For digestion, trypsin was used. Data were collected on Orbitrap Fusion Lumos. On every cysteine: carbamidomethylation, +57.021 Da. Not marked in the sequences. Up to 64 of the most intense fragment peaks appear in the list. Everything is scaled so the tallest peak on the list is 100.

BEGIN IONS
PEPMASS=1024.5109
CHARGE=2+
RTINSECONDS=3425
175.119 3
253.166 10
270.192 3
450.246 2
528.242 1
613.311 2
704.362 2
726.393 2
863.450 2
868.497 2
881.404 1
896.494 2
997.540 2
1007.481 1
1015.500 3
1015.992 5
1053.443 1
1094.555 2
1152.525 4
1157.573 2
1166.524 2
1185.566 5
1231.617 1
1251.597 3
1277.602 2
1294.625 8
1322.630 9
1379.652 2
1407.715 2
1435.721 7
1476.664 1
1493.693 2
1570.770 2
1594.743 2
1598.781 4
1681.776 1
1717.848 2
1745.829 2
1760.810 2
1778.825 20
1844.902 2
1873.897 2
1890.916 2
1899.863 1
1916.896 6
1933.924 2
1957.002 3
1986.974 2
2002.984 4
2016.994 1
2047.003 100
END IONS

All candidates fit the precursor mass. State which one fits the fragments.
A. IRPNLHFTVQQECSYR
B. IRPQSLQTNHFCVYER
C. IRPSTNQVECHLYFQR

Answer: C
b and y ions that find a matching peak: 5 for A, 5 for B and 20 for C.

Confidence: 99%
Peaks accounted for:
y1: 175.119
b2-NH3: 253.166
b2: 270.192
y3: 450.246
int PSTNQ: 528.242
y4: 613.311
y5: 726.393
y6: 863.450
a8: 868.497
y14-NH3 2+: 881.404
b8: 896.494
p-H2O 2+: 1015.500
p-NH3 2+: 1015.992
y8: 1152.525
a10: 1157.573
b10: 1185.566
y9: 1251.597
a11: 1294.625
b11: 1322.630
y10: 1379.652
a12: 1407.715
b12: 1435.721
y11-NH3: 1476.664
y11: 1493.693
a13: 1570.770
y12: 1594.743
b13: 1598.781
y13: 1681.776
a14: 1717.848
b14: 1745.829
y14-H2O: 1760.810
y14: 1778.825
b15: 1873.897